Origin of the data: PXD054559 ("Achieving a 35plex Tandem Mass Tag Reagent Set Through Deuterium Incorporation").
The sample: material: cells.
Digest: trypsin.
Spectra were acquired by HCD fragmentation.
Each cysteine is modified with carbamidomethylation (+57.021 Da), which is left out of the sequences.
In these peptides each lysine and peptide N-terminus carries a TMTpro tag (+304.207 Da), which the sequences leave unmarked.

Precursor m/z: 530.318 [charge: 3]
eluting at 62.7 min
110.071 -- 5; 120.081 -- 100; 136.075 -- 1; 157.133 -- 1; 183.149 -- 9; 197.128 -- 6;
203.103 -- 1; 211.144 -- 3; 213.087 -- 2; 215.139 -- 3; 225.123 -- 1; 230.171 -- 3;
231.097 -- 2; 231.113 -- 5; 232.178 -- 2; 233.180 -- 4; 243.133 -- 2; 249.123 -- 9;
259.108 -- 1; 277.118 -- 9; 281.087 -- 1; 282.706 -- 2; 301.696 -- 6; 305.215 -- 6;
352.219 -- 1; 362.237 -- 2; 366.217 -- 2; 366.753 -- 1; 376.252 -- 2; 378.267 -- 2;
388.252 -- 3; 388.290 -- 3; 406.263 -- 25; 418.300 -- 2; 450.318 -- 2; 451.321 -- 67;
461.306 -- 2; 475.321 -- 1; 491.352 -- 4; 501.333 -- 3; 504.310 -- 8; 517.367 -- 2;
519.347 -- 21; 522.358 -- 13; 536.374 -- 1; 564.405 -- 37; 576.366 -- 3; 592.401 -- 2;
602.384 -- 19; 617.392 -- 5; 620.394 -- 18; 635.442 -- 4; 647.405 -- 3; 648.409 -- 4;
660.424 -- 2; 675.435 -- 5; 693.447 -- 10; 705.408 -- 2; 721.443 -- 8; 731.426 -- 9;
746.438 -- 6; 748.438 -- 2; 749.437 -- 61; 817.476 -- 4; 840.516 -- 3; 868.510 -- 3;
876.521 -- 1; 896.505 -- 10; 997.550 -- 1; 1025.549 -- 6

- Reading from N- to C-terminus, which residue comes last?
  It is lysine (K).

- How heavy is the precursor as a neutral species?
  Take the m/z, subtract 1.00728, multiply what remains by 3, and you get 1587.932 Da.

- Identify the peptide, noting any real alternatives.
  TITEFELK 99%

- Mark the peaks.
  451.32 = y1; 564.41 = y2; 282.71 = y2²⁺; 693.45 = y3; 840.52 = y4; 406.26 = b1; 519.35 = b2; 620.39 = b3; 749.44 = b4; 896.51 = b5; 1025.55 = b6; 675.44 = y3-H2O; 501.33 = b2-H2O; 602.38 = b3-H2O; 731.43 = b4-H2O; 378.27 = a1; 491.35 = a2; 592.40 = a3; 721.44 = a4; 868.51 = a5; 997.55 = a6; 197.13 = int(IT-H2O); 203.10 = int(TE-CO); 213.09 = int(TE-H2O); 215.14 = int(IT); 225.12 = int(EL-H2O); 231.10 = int(TE); 243.13 = int(EL); 249.12 = int(EF-CO); 259.11 = int(EF-H2O); 277.12 = int(EF); 120.08 = imm(F); 305.22 = intact tag

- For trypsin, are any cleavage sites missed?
  No missed cleavages.